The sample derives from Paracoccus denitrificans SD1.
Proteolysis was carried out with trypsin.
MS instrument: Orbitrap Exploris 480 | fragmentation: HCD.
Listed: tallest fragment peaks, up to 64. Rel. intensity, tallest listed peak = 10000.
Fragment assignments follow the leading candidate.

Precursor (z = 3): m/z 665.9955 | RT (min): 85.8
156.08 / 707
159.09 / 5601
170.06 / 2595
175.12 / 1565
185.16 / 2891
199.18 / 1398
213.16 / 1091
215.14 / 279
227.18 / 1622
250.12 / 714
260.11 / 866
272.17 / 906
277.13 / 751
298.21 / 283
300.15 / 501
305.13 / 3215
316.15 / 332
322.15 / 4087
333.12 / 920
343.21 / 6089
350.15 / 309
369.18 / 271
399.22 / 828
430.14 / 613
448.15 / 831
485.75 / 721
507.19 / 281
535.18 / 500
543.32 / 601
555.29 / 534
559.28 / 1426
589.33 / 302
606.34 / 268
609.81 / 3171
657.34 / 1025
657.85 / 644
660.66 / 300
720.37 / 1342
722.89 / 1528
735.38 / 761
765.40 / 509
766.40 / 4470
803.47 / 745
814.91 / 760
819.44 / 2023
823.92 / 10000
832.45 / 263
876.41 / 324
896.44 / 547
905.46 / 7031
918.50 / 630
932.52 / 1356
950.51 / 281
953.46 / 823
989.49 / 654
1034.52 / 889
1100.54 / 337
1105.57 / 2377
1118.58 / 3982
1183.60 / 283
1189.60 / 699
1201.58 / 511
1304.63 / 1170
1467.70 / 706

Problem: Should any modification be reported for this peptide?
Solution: No reportable modification.

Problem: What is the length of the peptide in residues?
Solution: Residues: 17.

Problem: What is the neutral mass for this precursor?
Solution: The calculation (m/z − 1.00728) × 3 returns 1994.965 Da.

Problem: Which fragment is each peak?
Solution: 175.12 -> y1 | 272.17 -> y2 | 343.21 -> y3 | 555.29 -> y5 | 485.75 -> y9 2+ | 559.28 -> y10 2+ | 609.81 -> y11 2+ | 722.89 -> y13 2+ | 766.40 -> y14 2+ | 823.92 -> y15 2+ | 905.46 -> y16 2+ | 350.15 -> b2 | 765.40 -> y7-NH3 | 896.44 -> y8-NH3 | 953.46 -> y9-NH3 | 1100.54 -> y10-NH3 | 1201.58 -> y11-NH3 | 657.34 -> y12-H2O 2+ | 814.91 -> y15-H2O 2+ | 322.15 -> a2 | 199.18 -> internal LL-CO | 215.14 -> internal LT | 227.18 -> internal LL | 260.11 -> internal GMA | 316.15 -> internal DSL | 159.09 -> Imm-W

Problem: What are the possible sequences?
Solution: {"WYDSLLTFGMARPDAPR": "99%"}
Probable co-eluting peptide: VIGEIVMETLAR/2 at m/z 665.87, with 213.16 -> b2 | 399.22 -> b4 | 589.33 -> y5 | 720.37 -> y6 | 819.44 -> y7 | 932.52 -> y8 | 1118.58 -> y10